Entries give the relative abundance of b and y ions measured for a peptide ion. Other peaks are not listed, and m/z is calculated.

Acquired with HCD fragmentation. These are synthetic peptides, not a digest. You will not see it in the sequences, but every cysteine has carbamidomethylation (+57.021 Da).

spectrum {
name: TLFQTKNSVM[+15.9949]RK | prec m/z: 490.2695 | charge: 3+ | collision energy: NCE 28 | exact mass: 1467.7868
mass/charge	INTENSITY	label
147.113	1	y1
215.139	14	b2
303.214	1	y2
318.679	1	y5^2
362.207	1	b3
375.700	1	y6^2
439.747	2	y7^2
450.249	2	y3
490.266	25	b4
490.271	25	y8^2
549.318	1	y4
554.301	12	y9^2
591.314	1	b5
627.835	100	y10^2
636.350	2	y5
684.377	8	y11^2
750.393	4	y6
878.488	1	y7
920.484	1	b8
979.535	3	y8
}

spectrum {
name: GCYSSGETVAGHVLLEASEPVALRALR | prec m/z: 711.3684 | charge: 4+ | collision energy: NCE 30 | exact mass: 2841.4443
mass/charge	INTENSITY	label
175.119	8	y1
218.059	100	b2
288.203	1	y2
359.240	1	y3
381.123	13	b3
448.295	18	y8^2
468.155	6	b4
512.817	1	y9^2
555.187	1	b5
556.333	4	y10^2
591.851	14	y11^2
592.016	5	y16^3
603.746	1	b12^2
611.023	4	y17^3
634.702	11	y18^3
653.280	1	b13^2
656.373	16	y12^2
667.725	8	y19^3
701.408	24	y20^3
712.915	22	y13^2
744.422	9	y21^3
763.429	48	y22^3
769.457	41	y14^2
792.440	66	y23^3
818.991	24	y15^2
821.450	91	y24^3
875.805	61	y25^3
887.520	16	y16^2
895.584	2	y8
916.031	53	y17^2
951.550	71	y18^2
1001.084	22	y19^2
1051.608	23	y20^2
1116.129	3	y21^2
1144.640	7	y22^2
1188.156	6	y23^2
1231.672	3	y24^2
}

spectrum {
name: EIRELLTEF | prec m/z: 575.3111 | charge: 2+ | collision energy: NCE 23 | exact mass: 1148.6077
mass/charge	INTENSITY	label
166.086	78	y1
243.134	3	b2
295.129	26	y2
321.184	1	b5^2
377.727	3	b6^2
396.177	30	y3
399.235	4	b3
428.250	12	b7^2
492.772	31	b8^2
509.261	7	y4
528.278	2	b4
641.362	18	b5
751.387	1	y6
754.446	78	b6
855.493	78	b7
907.488	8	y7
984.536	100	b8
}

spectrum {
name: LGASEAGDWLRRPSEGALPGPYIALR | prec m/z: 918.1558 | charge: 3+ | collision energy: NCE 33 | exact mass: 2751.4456
mass/charge	INTENSITY	label
171.113	34	b2
175.119	89	y1
242.150	17	b3
288.203	5	y2
329.182	4	b4
359.240	6	y3
366.724	9	y6^2
443.761	30	y8^2
458.225	7	b5
472.324	5	y4
529.262	5	b6
656.841	35	b12^2
701.310	16	b8
705.368	2	b13^2
732.440	10	y6
748.884	3	b14^2
789.462	17	y7
798.946	19	y15^2
813.405	24	b15^2
841.916	4	b16^2
876.997	2	y16^2
877.434	12	b17^2
886.515	100	y8
933.539	3	y17^2
933.977	35	b18^2
999.599	10	y9
1011.014	32	b20^2
1026.579	24	y18^2
1059.540	2	b21^2
1070.636	4	y10
1112.603	3	y20^2
1127.657	30	y11
1141.072	29	b22^2
1156.575	6	b11
1197.614	8	b23^2
1233.132	21	b24^2
1256.700	6	y12
1289.674	18	b25^2
1312.676	10	b12
1440.785	19	y14
}

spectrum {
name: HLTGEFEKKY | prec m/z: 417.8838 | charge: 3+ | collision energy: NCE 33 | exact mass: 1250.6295
mass/charge	INTENSITY	label
182.081	32	y1
219.639	2	y3^2
251.150	100	b2
269.635	1	b5^2
284.160	2	y4^2
310.176	42	y2
352.198	16	b3
357.695	26	y5^2
409.219	58	b4
422.216	2	y6^2
438.271	31	y3
450.727	7	y7^2
501.251	15	y8^2
535.785	11	b9^2
538.262	68	b5
557.793	6	y9^2
567.314	21	y4
685.330	11	b6
714.382	14	y5
814.373	8	b7
843.425	2	y6
900.446	7	y7
942.468	3	b8
1001.494	4	y8
}

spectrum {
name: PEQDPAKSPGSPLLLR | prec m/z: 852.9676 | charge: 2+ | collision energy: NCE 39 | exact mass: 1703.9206
mass/charge	INTENSITY	label
175.119	29	y1
227.103	57	b2
288.203	4	y2
355.161	16	b3
401.287	3	y3
470.188	38	b4
596.286	4	b12^2
611.424	12	y5
638.278	3	b6
698.456	4	y6
755.477	11	y7
766.373	3	b7
852.530	100	y8
939.562	73	y9
1067.657	26	y10
1138.694	14	y11
1235.747	91	y12
1304.648	15	b13
1350.774	8	y13
}

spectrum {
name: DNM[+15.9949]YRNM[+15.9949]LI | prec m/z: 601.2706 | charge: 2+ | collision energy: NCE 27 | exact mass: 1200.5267
mass/charge	INTENSITY	label
132.102	10	y1
230.077	12	b2
245.186	18	y2
377.113	16	b3
392.221	3	y3
405.664	9	b6^2
479.181	100	b7^2
486.736	6	y7^2
506.264	4	y4
535.723	17	b8^2
540.176	1	b4
543.757	2	y8^2
662.365	11	y5
696.277	7	b5
810.320	8	b6
825.429	18	y6
957.355	24	b7
972.464	7	y7
1070.439	8	b8
}